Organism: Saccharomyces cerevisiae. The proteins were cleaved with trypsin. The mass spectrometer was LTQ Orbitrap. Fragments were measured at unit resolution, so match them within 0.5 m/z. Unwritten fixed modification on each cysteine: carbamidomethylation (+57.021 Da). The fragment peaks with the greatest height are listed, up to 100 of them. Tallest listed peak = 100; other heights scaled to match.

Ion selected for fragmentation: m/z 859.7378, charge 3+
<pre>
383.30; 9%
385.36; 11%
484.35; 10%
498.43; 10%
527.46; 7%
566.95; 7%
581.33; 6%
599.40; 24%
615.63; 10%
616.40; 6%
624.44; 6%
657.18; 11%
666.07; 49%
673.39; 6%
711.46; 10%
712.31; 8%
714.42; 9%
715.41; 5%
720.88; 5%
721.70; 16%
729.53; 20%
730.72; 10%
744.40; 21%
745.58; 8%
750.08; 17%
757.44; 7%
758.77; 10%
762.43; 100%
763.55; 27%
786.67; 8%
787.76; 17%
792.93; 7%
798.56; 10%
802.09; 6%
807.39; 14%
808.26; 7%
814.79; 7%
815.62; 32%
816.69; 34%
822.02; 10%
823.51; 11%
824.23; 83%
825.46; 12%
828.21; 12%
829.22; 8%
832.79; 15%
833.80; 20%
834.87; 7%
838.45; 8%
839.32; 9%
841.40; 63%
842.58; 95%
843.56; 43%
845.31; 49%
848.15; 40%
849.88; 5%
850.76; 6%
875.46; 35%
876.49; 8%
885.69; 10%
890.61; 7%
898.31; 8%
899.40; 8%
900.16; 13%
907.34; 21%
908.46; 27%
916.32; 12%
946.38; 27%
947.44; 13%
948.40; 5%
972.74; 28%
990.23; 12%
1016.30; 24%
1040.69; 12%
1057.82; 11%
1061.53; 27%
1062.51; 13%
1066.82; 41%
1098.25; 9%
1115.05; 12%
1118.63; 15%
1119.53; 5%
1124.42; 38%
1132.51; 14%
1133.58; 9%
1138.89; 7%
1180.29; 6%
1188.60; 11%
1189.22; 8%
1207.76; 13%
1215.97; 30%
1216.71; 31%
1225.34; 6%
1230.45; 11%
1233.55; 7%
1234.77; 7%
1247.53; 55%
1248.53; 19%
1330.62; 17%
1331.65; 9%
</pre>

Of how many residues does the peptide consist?
It contains 23 residues.

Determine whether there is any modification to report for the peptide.
No, there is none to report.

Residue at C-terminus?
K, that is, lysine.

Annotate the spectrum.
| m/z | ion |
|---|---|
| 762.43 | y6 |
| 1247.53 | b11 |
| 666.07 | y12++ |
| 1066.82 | y19++ |
| 1124.42 | y20++ |
| 875.46 | y7 |
| 816.69 | b15++ |
| 1215.97 | b22++ |
| 972.74 | y17++ |
| 763.55 | y6 isotope |
| 946.38 | y8 |
| 1061.53 | y9 |
| 908.46 | b17++ |
| 599.40 | y5 |
| 1016.30 | y18++ |
| 744.40 | y6-H2O |
| 1248.53 | b11 isotope |
| 1330.62 | y12 |
| 750.08 | b14-H2O++ or y20+++ |
| 1118.63 | b10 |
| 1132.51 | y10 |
| 807.39 | b15-H2O++ |
| 947.44 | y8 isotope |
| 1062.51 | y9 isotope |
| 1040.69 | b19++ |
| 990.23 | b18++ |
| 1188.60 | y21++ |
| 758.77 | b14++ |
| 1098.25 | b20++ |
| 1331.65 | y12 isotope |
| 714.42 | b13-H2O++ |
| 1133.58 | y10 isotope |
| 383.30 | y3 |
| 876.49 | y7 isotope |
| 745.58 | y6-H2O isotope |
| 566.95 | y10++ |
| 1233.55 | y11 |
| 624.44 | b11++ |
| 581.33 | y5-H2O |
| 1119.53 | b10 isotope |

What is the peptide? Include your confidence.
NSEDTSIQKDEPTADAIYTDVHK [near certain]